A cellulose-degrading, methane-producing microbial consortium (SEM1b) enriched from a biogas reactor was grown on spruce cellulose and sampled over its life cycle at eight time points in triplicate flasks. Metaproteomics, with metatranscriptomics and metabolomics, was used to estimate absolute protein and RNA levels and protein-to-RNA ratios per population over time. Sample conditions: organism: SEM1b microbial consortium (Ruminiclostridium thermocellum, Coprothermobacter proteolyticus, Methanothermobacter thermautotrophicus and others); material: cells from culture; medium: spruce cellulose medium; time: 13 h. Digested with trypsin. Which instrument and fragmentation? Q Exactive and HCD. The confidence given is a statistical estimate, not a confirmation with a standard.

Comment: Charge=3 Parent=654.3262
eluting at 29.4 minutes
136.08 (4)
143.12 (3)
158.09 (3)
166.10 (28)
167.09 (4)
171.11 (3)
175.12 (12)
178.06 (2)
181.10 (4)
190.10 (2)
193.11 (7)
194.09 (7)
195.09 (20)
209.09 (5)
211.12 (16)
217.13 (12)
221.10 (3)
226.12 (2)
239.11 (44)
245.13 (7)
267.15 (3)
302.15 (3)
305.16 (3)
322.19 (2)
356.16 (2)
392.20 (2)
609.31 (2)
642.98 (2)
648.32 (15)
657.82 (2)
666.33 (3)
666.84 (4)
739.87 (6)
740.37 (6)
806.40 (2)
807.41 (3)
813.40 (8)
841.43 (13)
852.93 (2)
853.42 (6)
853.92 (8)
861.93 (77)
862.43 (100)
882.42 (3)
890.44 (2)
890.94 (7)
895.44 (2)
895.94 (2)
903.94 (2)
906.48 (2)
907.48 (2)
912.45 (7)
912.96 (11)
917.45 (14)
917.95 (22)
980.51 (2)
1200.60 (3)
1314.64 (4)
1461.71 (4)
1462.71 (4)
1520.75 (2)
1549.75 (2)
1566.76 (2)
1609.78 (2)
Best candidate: HTPFFNGYRPQFFFR
Confidence: 0.99
PTMs: none | Calculated mass: 1959.9533 Da | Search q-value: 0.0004 | Neutral mass: 1959.957 Da | Stretches of unproven order: G7-R9, P10-F13
Explained peaks: 175.12 y1 | 322.19 y2 | 841.43 y6 | 609.31 y9++ | 666.33 y10++ | 739.87 y11++ | 813.40 y12++ | 861.93 y13++ | 912.45 y14++ | 239.11 b2 | 158.09 y1-NH3 | 305.16 y2-NH3 | 980.51 y7-NH3 | 1200.60 y9-NH3 | 1314.64 y10-NH3 | 657.82 y10-NH3++ | 1461.71 y11-NH3 | 853.42 y13-NH3++ | 903.94 y14-NH3++ | 221.10 b2-H2O | 211.12 a2 | 648.32 parent-H2O+++ | 217.13 int. PF-CO | 226.12 int. PQ | 245.13 int. PF | 392.20 int. PFF | 136.08 Y immonium | 666.84 y10++ 13C | 740.37 y11++ 13C | 853.92 y13-NH3++ 13C | 862.43 y13++ 13C | 912.96 y14++ 13C | 1462.71 y11-NH3 13C